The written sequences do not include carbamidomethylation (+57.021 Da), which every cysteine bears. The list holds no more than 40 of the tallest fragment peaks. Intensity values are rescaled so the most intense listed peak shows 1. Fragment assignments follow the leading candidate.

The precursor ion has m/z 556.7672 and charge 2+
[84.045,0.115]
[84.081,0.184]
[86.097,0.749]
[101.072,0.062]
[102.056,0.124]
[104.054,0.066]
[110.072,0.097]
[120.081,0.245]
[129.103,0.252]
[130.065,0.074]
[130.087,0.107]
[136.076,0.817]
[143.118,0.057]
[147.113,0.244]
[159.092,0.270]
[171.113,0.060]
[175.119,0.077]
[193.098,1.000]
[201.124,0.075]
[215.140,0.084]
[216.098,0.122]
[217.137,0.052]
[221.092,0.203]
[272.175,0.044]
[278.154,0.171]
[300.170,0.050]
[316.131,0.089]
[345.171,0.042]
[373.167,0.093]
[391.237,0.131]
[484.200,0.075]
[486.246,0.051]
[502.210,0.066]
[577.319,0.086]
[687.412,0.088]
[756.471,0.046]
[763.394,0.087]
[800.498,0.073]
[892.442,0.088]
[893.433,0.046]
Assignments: 84.045 = E-H2O immonium, 84.081 = K-NH3 immonium, 86.097 = L/I immonium, 102.056 = E immonium, 104.054 = M immonium, 129.103 = y1-H2O, 130.087 = y1-NH3, 136.076 = Y immonium, 147.113 = y1, 159.092 = W immonium, 193.098 = a2, 221.092 = b2, 272.175 = internal WL-CO, 278.154 = y2, 300.170 = internal WL, 316.131 = internal EW, 345.171 = internal WW-CO, 373.167 = internal WW, 391.237 = y3, 484.200 = internal EWW-H2O, 502.210 = internal EWW, 577.319 = y4, 763.394 = y5, 892.442 = y6
Ranked matches:
1. GYEWWLMK | 0.99
Formula: C55H73N11O12S; Calculated monoisotopic mass: 1111.5161 Da; Cleavages seen: 6 of 7; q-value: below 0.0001; Protein match: Galactocerebrosidase (Galc, P54818); Species: Mus musculus

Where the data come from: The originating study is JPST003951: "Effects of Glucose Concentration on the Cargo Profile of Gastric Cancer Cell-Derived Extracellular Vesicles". Sample source (organism): Mus musculus. The sample: strain: GAN-KP gastric cancer cells; material: extracellular vesicles from conditioned medium. Cleavage enzyme: trypsin. Which instrument? Q Exactive.